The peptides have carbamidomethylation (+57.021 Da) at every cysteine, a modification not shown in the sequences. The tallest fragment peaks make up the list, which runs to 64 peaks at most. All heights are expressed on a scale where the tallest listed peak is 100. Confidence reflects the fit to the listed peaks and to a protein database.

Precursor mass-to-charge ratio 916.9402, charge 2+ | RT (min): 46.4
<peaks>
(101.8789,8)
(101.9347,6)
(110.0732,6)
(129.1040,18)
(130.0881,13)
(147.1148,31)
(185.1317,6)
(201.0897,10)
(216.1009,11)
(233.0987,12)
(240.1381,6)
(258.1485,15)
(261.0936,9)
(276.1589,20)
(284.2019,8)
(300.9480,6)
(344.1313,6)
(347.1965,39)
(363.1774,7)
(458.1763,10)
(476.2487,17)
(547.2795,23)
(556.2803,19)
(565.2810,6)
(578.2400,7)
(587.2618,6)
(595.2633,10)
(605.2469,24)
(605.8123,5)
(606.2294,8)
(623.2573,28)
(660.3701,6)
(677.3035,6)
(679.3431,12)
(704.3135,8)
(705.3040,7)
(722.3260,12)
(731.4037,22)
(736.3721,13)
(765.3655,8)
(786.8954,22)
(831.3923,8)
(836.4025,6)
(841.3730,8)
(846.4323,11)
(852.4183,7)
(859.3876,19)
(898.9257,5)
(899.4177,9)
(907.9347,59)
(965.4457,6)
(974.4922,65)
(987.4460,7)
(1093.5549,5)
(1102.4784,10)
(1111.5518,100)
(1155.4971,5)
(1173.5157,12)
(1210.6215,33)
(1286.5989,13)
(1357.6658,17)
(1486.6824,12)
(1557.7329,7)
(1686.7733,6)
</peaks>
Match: EMTNFVHGADALAEAEK (prob. 99%)
Formula: C78H121N21O28S
Calculated mass: 1831.8411 Da
Explained intensity: 86%
Bonds covered: 14 of 16
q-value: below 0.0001
Protein's organism: Carnobacterium divergens
Residues whose order the peaks leave open: G8-A9, A13-E14
Fragment ions:
110.0732 → imm(H)
129.1040 → y1-H2O
130.0881 → y1-NH3
147.1148 → y1
185.1317 → int. AL
201.0897 → int. AE
216.1009 → int. TN
233.0987 → a2
258.1485 → y2-H2O
261.0936 → b2
276.1589 → y2
344.1313 → b3-H2O
347.1965 → y3
458.1763 → b4-H2O
547.2795 → y5
556.2803 → y11++
587.2618 → b11++
595.2633 → a5
605.2469 → b5-H2O
605.8123 → y12++
606.2294 → b5-NH3
623.2573 → b5
660.3701 → y6
679.3431 → y13++
704.3135 → b6-H2O
705.3040 → b6-NH3
722.3260 → b6
731.4037 → y7
736.3721 → y14++
786.8954 → y15++
831.3923 → a7
841.3730 → b7-H2O
846.4323 → y8
852.4183 → y16++
859.3876 → b7
907.9347 → parent-H2O++
974.4922 → y10
987.4460 → b9
1102.4784 → b10
1111.5518 → y11
1155.4971 → b11-H2O
1173.5157 → b11
1210.6215 → y12
1286.5989 → b12
1486.6824 → b14
1557.7329 → b15
1686.7733 → b16

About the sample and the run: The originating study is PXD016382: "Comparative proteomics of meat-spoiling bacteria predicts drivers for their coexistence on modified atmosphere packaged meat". Recorded for this sample: material: bacterial cells; medium: meat simulation medium; time: exponential growth phase. For digestion, trypsin was used. Fragment spectra were generated by HCD and measured on Q Exactive HF-X.